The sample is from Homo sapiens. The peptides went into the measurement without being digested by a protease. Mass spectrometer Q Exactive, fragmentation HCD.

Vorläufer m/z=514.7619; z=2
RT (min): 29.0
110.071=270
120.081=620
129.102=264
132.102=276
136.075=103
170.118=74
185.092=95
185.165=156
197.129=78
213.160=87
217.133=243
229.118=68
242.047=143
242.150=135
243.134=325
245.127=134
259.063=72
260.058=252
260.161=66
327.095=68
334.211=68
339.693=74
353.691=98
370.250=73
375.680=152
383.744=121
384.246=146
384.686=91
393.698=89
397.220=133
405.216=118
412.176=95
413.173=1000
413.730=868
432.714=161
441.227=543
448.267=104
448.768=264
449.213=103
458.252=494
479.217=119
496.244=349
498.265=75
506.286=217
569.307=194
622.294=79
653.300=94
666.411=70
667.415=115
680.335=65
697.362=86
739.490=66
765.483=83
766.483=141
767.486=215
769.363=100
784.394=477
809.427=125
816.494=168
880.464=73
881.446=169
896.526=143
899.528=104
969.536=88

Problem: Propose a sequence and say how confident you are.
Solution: FPSQATHQL (prob. 0.99)

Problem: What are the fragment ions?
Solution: 110.071 (Imm-H), 120.081 (Imm-F), 132.102 (y1), 217.133 (a2), 242.150 (y2-18), 243.134 (y2-17), 245.127 (b2), 260.161 (y2), 397.220 (y3), 432.714 (y8-17^2), 441.227 (y8^2), 449.213 (b8^2), 498.265 (y4), 569.307 (y5), 622.294 (internal PSQATH), 680.335 (y6-17), 697.362 (y6), 769.363 (b7), 784.394 (y7), 881.446 (y8)

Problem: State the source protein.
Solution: Nuclear receptor subfamily 4immunitygroup A member 1 (NR4A1, P22736), residues 210 to 218.

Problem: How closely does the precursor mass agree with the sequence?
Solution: By calculation the m/z is 514.7616, which means an error of +0.5 ppm.

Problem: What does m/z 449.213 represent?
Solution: m/z 449.213 is identified as b8^2, representing the first 8 residues (FPSQATHQ), charge 2+.

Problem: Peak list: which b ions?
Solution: b2, b7 and b8.